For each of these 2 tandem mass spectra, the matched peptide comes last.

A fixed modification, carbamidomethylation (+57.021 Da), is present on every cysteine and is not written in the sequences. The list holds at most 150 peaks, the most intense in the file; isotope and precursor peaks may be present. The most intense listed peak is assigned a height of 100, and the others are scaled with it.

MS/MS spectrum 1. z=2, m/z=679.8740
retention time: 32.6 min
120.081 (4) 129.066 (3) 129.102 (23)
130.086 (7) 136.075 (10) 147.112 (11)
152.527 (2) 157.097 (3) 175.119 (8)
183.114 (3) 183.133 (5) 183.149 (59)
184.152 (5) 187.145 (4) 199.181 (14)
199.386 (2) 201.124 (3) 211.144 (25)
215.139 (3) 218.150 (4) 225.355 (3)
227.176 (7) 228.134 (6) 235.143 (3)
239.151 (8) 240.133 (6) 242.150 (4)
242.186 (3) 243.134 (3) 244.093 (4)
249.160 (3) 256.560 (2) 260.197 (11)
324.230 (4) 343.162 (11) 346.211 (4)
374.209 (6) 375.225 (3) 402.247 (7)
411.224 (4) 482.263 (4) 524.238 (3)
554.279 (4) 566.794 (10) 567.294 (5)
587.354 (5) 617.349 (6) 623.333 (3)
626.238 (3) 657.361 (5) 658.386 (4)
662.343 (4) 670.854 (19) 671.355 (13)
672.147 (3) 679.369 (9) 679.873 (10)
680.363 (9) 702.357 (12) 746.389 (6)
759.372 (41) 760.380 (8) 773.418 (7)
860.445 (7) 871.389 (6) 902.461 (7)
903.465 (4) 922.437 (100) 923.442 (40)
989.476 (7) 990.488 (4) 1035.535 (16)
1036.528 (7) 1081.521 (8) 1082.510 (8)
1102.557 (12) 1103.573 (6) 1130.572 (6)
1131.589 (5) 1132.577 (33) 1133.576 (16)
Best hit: ILPIYGGQDINR, probability 0.98
Bond coverage: 8 of 11
Interpreted peaks:
136.075,Imm-Y
175.119,y1
183.149,internal LP-28
184.152,internal LP-28 13C
199.181,a2
211.144,internal LP
227.176,b2
228.134,internal IN
244.093,internal QD
324.230,b3
343.162,y6-17(2+)
374.209,internal PIY
402.247,y3
566.794,y10(2+)
567.294,y10(2+) 13C
623.333,y11(2+)
679.873,prec(2+)
702.357,y6
759.372,y7
760.380,y7 13C
922.437,y8
923.442,y8 13C
1035.535,y9
1132.577,y10
1133.576,y10 13C

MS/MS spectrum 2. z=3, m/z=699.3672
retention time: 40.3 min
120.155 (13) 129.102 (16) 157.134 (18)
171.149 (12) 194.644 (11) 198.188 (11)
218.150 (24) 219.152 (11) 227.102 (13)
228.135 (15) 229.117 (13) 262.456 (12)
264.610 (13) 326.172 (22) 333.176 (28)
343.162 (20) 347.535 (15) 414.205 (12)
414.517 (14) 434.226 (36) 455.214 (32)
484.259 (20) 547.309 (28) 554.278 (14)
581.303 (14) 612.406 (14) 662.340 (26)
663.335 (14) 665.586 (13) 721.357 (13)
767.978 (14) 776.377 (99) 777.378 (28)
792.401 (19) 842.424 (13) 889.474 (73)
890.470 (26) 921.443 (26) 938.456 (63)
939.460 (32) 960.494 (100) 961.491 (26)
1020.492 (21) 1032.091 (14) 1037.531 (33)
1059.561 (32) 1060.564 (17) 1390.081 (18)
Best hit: AALNNPEVEVVAINDLTDAK, probability 0.99
Bond coverage: 12 of 19
Interpreted peaks:
129.102,y1-18
218.150,y2
227.102,internal PE
228.135,internal LN
229.117,internal EV
326.172,internal PEV
333.176,y3
343.162,internal IND
434.226,y4
455.214,internal PEVE
484.259,b5
547.309,y5
554.278,internal PEVEV
581.303,b6
662.340,y6
776.377,y7
777.378,y7 13C
792.401,b8-17
889.474,y8
890.470,y8 13C
921.443,b9-17
938.456,b9
939.460,b9 13C
960.494,y9
961.491,y9 13C
1020.492,b10-17
1037.531,b10
1059.561,y10
1060.564,y10 13C

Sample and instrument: Digestion of the proteins employed trypsin. MS2 spectra: HCD, acquired on Q Exactive HF.